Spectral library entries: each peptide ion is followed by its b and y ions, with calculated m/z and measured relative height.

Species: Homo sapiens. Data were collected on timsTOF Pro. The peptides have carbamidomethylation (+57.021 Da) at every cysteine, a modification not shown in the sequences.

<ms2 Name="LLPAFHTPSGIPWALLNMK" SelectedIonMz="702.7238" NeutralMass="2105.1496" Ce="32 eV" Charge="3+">
<productMz>392.196 486.770 505.280 618.364 689.401 780.440 875.481 940.498 972.534 997.040 1134.631 1326.724 1427.771</productMz>
<I>0.225 1.000 0.280 0.260 0.336 0.159 0.249 0.522 0.239 0.035 0.069 0.156 0.298</I>
<annotation>"y3" "y8++" "y4" "y5" "y6" "b7" "y7" "y17++" "y8" "y18++" "b11" "y12" "y13"</annotation>
</ms2>

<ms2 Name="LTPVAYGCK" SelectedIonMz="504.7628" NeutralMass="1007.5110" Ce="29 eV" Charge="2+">
<productMz>307.143 364.165 527.228 598.265 697.334 794.387 862.413 895.434</productMz>
<I>0.235 0.530 0.386 1.000 0.426 0.590 0.490 0.084</I>
<annotation>"y2" "y3" "y4" "y5" "y6" "y7" "b8" "y8"</annotation>
</ms2>

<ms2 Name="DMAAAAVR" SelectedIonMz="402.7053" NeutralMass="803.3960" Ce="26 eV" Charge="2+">
<productMz>389.149 416.262 487.299 558.336 689.376</productMz>
<I>0.624 0.662 0.532 1.000 0.513</I>
<annotation>"b4" "y4" "y5" "y6" "y7"</annotation>
</ms2>

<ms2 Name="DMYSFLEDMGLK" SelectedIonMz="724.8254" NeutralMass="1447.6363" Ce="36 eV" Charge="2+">
<productMz>247.075 317.218 410.138 448.259 497.170 563.286 692.328 757.323 805.412 952.481 1039.513 1202.576</productMz>
<I>0.699 0.564 0.607 0.333 0.371 0.376 0.640 0.237 0.538 1.000 0.414 0.263</I>
<annotation>"b2" "y3" "b3" "y4" "b4" "y5" "y6" "b6" "y7" "y8" "y9" "y10"</annotation>
</ms2>

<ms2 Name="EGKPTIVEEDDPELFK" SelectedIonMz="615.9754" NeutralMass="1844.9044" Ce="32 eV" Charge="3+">
<productMz>294.181 412.219 513.267 536.308 626.351 633.361 725.419 748.388 863.415 992.457 1121.500</productMz>
<I>0.712 0.303 0.344 0.182 0.505 1.000 0.495 0.429 0.364 0.500 0.576</I>
<annotation>"y2" "b4" "b5" "y4" "b6" "y5" "b7" "y6" "y7" "y8" "y9"</annotation>
</ms2>

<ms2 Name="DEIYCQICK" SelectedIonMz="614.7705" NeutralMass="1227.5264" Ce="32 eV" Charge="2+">
<productMz>245.077 307.143 358.161 420.228 548.286 681.255 708.317 871.380 984.464</productMz>
<I>1.000 0.348 0.445 0.716 0.677 0.787 0.800 0.478 0.503</I>
<annotation>"b2" "y2" "b3" "y3" "y4" "b5" "y5" "y6" "y7"</annotation>
</ms2>

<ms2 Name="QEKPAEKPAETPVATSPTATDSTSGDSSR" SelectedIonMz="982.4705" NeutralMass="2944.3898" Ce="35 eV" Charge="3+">
<productMz>349.183 554.785 684.797 789.412 967.497 1012.418 1083.455 1209.611 1281.555 1368.587</productMz>
<I>0.660 0.745 0.404 1.000 0.220 0.589 0.397 0.241 0.383 0.525</I>
<annotation>"y3" "b10++" "y14++" "b15++" "b19++" "y10" "y11" "b11" "y13" "y14"</annotation>
</ms2>

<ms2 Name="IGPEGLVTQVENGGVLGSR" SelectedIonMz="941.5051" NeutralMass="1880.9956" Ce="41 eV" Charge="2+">
<productMz>319.172 397.208 432.257 567.314 588.346 666.382 759.411 767.430 888.453 895.488 987.522 994.557 1115.580 1216.628 1237.642 1315.696 1450.754</productMz>
<I>0.566 0.503 0.440 1.000 0.571 0.251 0.371 0.469 0.434 0.509 0.514 0.303 0.520 0.320 0.309 0.514 0.051</I>
<annotation>"y3" "b4" "y4" "b6" "y6" "b7" "y8" "b8" "y9" "b9" "y10" "b10" "y11" "y12" "b12" "y13" "b15"</annotation>
</ms2>